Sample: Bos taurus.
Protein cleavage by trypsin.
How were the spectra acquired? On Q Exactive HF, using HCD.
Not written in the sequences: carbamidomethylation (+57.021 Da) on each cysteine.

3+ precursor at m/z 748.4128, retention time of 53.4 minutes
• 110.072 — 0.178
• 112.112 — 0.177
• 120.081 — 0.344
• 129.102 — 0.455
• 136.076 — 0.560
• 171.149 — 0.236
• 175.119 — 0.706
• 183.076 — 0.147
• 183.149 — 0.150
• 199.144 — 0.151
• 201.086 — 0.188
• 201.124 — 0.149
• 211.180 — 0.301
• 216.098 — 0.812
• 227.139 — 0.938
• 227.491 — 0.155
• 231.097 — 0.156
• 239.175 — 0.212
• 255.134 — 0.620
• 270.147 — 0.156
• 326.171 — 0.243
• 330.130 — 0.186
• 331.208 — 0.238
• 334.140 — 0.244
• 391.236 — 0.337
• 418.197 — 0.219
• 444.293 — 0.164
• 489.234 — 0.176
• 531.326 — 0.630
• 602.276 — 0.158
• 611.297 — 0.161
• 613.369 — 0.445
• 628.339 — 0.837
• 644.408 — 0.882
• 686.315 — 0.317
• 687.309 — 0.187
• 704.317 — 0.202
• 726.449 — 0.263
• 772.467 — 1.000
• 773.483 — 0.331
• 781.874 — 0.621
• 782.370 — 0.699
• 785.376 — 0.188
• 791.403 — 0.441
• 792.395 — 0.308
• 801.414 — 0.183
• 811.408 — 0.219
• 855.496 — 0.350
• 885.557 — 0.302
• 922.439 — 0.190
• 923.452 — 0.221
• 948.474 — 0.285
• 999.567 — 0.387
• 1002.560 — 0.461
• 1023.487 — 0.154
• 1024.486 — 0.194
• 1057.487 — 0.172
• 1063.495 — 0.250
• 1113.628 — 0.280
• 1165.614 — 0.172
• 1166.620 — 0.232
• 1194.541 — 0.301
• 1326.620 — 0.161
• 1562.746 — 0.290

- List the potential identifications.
  VVKPLDFEAMNNLQLSLGVR
Certainty: 99%

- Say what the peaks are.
  175.119 -> y1+ | 331.208 -> y3+ | 444.293 -> y4+ | 531.326 -> y5+ | 644.408 -> y6+ | 772.467 -> y7+ | 885.557 -> y8+ | 1113.628 -> y10+ | 199.144 -> b2+ | 391.236 -> b7-H2O++ | 791.403 -> b14-H2O++ | 171.149 -> a2+ | 326.171 -> int(PLD) | 120.081 -> imm(F)

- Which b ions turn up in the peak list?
  b2.